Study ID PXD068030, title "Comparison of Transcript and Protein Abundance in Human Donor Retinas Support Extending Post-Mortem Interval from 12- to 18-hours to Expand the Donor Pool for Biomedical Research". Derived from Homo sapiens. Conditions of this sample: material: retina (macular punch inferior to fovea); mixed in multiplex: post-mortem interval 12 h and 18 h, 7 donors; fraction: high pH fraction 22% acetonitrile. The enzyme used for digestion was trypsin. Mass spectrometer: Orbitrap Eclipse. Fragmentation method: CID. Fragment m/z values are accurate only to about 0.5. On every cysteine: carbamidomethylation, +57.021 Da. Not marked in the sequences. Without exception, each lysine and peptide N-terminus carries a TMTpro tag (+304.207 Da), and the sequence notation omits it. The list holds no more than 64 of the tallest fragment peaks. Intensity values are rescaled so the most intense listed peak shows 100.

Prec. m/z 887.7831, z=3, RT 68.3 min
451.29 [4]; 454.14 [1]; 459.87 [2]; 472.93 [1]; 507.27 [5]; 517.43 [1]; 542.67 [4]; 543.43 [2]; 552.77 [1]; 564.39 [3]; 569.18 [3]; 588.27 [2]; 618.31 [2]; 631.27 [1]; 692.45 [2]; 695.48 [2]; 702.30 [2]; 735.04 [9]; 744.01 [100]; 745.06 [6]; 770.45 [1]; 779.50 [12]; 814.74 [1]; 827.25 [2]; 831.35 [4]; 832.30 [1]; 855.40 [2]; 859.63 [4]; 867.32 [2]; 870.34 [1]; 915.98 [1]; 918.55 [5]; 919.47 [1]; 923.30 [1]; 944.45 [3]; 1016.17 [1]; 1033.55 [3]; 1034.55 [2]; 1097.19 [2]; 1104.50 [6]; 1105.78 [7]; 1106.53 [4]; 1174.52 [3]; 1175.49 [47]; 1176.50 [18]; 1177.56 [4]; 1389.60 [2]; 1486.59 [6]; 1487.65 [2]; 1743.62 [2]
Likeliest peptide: YYAELCAPPGN(deam)SDPEQLK
How sure: probable, 90%
Other possibilities: none
Modified residues: deamidation on N11 | Elemental formula: C106[13C]14H183N23[15N]4O38S | Monoisotopic mass: 2660.3289 Da | Explained intensity: 79% | Cleavages seen: 12 of 17 | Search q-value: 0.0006 | Protein match: Phosphopentomutase (PGM2, Q96G03) | Measured neutral mass: 2660.327 Da
Explained peaks:
y11++	744.01
b7+	1175.49
b7+ iso1	1176.50
y12++	779.50
y11-H2O++	735.04
y11+	1486.59
b6+	1104.50
y5+	918.55
y1+	451.29
b4+	831.35
y13++	859.63
y6+	1033.55
b5+	944.45
y2+	564.39
y11+ iso1	1487.65
y10+	1389.60
y5++	459.87
y3+	692.45
y6+ iso1	1034.55
b3+	702.30
y5+ iso1	919.47
b4+ iso1	832.30
b2+	631.27